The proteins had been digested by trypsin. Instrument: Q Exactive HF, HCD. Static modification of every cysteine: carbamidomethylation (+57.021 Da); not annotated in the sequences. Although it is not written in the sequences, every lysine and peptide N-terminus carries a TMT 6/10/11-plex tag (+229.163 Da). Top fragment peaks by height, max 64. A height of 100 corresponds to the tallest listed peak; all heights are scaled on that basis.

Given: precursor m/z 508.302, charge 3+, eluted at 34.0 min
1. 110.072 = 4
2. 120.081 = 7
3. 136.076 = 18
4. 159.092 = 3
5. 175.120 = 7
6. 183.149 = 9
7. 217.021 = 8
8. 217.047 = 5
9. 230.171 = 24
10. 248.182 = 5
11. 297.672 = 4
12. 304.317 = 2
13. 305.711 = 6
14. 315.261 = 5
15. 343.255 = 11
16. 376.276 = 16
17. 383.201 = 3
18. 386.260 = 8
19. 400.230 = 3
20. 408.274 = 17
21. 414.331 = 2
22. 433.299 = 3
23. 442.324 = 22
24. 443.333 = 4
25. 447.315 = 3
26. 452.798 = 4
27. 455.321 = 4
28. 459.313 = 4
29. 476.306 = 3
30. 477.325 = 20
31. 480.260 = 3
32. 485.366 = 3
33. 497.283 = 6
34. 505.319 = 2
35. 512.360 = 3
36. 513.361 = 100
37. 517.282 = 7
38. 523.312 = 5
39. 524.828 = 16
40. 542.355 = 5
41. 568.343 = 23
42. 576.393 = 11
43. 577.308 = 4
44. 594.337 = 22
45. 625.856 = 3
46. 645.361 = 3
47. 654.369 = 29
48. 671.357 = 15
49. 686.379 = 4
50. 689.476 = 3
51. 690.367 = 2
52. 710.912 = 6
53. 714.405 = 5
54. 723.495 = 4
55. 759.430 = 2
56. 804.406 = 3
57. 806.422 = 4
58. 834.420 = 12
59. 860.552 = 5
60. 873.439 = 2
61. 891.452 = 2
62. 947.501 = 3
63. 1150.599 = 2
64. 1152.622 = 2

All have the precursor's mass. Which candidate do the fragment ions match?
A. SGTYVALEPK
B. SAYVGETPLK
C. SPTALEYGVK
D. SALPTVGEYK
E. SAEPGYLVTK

E, i.e. SAEPGYLVTK. Matched ions (b and y): 1 for A, 1 for B, 1 for C, 1 for D and 8 for E.

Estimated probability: 99%
Peak annotations: 230.17 intact tag, 477.33 y2, 136.08 imm. Y, 376.28 y1, 671.36 b5, 834.42 b6, 576.39 y3, 517.28 b3, 806.42 a6, 459.31 y2-18, 689.48 y4, 947.50 b7